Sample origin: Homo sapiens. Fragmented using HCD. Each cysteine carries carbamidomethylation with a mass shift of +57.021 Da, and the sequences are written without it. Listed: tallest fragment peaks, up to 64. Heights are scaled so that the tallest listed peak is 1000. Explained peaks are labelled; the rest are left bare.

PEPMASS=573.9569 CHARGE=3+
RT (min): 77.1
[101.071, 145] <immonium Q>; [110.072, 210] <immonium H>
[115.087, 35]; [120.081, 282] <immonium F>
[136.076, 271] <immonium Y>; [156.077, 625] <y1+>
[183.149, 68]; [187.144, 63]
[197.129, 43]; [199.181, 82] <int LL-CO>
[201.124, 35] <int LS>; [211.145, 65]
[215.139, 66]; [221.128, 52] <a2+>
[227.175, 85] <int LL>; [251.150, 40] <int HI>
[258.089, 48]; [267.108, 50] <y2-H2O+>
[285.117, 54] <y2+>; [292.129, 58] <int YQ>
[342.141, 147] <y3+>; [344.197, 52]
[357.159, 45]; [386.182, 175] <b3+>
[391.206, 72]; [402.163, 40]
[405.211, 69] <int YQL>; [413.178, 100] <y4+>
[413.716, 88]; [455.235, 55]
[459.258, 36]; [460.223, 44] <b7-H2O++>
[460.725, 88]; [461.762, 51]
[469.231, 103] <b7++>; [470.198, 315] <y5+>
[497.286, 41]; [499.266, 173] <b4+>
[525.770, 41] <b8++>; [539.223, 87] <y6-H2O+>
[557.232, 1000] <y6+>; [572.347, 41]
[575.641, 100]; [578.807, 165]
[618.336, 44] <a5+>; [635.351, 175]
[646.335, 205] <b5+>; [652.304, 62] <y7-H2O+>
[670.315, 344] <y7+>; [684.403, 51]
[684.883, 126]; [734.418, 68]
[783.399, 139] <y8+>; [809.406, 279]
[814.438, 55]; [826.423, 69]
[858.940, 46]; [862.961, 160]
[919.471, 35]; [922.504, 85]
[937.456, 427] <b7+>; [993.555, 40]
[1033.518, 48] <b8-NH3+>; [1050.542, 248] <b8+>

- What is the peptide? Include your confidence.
  1. TFHIFYQLLSGAGEH (99%)

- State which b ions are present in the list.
  b3, b4, b5, b7 and b8.

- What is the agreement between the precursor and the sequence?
  Computed m/z 573.9545, giving +4.2 ppm error.